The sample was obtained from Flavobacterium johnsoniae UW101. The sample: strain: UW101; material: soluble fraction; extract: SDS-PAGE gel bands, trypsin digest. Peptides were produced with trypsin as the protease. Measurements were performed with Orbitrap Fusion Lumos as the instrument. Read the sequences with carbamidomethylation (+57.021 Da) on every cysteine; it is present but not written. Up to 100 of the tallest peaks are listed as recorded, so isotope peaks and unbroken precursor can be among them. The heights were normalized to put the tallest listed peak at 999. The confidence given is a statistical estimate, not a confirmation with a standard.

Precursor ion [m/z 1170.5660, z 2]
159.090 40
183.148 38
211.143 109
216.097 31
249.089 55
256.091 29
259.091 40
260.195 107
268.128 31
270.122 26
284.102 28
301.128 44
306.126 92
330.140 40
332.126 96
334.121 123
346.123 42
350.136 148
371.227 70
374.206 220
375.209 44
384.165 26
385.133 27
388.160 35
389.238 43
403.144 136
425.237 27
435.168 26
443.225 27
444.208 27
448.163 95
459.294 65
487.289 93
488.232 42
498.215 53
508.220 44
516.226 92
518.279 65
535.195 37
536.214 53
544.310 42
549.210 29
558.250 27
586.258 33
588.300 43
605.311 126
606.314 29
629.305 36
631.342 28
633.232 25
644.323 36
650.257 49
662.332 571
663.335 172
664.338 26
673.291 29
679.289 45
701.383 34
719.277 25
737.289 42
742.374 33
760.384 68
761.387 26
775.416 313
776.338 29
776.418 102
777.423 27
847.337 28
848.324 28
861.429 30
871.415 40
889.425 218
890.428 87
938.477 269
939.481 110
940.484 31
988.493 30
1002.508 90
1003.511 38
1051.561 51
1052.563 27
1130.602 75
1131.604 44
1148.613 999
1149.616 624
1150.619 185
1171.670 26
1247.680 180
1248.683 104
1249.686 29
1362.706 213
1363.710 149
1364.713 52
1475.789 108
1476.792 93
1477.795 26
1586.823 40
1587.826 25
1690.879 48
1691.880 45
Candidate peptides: {"TTM[Oxidation]WNSQIDVPLYIGSEEIK": "99%"}
Modifications: oxidation on M3
Elemental formula: C104H162N24O35S
Matched intensity: 85%
Protein match: L-glutamate gamma-semialdehyde dehydrogenase (Fjoh_1753, A5FJ30)
Organism: Flavobacterium johnsoniae
Cleavage: one end was not made by the enzyme
Order not shown by the fragments: T1-M3, I19-K20
Peak annotations: 159.090 immonium W; 183.148 int PL-CO; 211.143 int PL; 216.097 int SQ; 249.089 int TM[Oxidation]; 259.091 int EE; 260.195 y2; 301.128 int WN; 306.126 int M[Oxidation]W-CO; 330.140 int NSQ; 332.126 b3-H2O; 334.121 int M[Oxidation]W; 346.123 int SEE; 350.136 b3; 371.227 y3-H2O; 374.206 int PLY; 375.209 int PLY M+1; 388.160 int WNS; 389.238 y3; 403.144 int GSEE; 425.237 int IDVP; 435.168 int TM[Oxidation]W; 443.225 int NSQI; 444.208 int SQID; 448.163 int M[Oxidation]WN; 487.289 int PLYI; 508.220 a4; 518.279 y4; 535.195 int M[Oxidation]WNS; 536.214 b4; 544.310 int PLYIG; 549.210 int TM[Oxidation]WN; 586.258 b5-CH4SO; 605.311 y5; 606.314 y5 M+1; 631.342 int PLYIGS; 633.232 b5-NH3; 644.323 y6-H2O; 650.257 b5; 662.332 y6; 663.335 y6 M+1; 664.338 y6 M+2; 673.291 b6-CH4SO; 719.277 b6-H2O; 737.289 b6; 775.416 y7; 776.418 y7 M+1; 777.423 y7 M+2; 847.337 b7-H2O; 848.324 b7-NH3; 938.477 y8; 939.481 y8 M+1; 940.484 y8 M+2; 1051.561 y9; 1052.563 y9 M+1; 1130.602 y10-H2O; 1131.604 y10-H2O M+1; 1148.613 y10; 1149.616 y10 M+1; 1150.619 y10 M+2; 1247.680 y11; 1248.683 y11 M+1; 1249.686 y11 M+2; 1362.706 y12; 1363.710 y12 M+1; 1364.713 y12 M+2; 1475.789 y13; 1476.792 y13 M+1; 1477.795 y13 M+2; 1586.823 y14-NH3; 1587.826 y14-NH3 M+1; 1690.879 y15; 1691.880 y15 M+1